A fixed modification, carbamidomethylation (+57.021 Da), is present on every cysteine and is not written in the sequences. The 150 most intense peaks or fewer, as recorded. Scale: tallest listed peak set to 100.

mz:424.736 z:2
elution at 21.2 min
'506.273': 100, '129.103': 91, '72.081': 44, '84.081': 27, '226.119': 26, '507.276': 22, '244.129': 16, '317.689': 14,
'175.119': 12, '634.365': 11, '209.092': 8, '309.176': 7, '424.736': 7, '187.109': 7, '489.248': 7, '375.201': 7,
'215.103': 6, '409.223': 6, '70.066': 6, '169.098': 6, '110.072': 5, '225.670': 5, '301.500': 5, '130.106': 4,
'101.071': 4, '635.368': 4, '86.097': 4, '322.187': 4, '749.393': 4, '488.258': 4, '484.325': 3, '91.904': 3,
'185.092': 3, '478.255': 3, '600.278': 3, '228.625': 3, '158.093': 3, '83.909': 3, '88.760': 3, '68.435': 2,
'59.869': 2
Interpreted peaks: 70.066 [imm. P] | 72.081 [imm. V] | 84.081 [imm. K-NH3] | 158.093 [y1-NH3] | 175.119 [y1] | 185.092 [int PS] | 187.109 [a2] | 215.103 [b2] | 244.129 [int DK] | 309.176 [y5-NH3^2+] | 317.689 [y5^2+] | 322.187 [y2] | 375.201 [y6^2+] | 409.223 [y3] | 424.736 [parent^2+] | 488.258 [y4-H2O] | 489.248 [y4-NH3] | 506.273 [y4] | 507.276 [y4 iso1] | 634.365 [y5] | 635.368 [y5 iso1] | 749.393 [y6]
Best candidate: VDKPSFR, secure, 99%
Modified residues: none
Calculated monoisotopic mass: 847.4552 Da
Intensity explained: 64%
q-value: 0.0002
Protein's organism: Streptomyces peucetius

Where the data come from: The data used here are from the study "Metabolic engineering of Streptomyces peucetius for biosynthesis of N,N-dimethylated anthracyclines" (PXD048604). The sample was prepared from Streptomyces peucetius subsp. caesius. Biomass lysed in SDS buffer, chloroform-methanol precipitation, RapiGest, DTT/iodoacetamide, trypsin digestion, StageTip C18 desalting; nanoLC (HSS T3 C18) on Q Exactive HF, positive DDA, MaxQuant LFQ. Protease used: trypsin. Spectra from Q Exactive HF, fragmentation method HCD.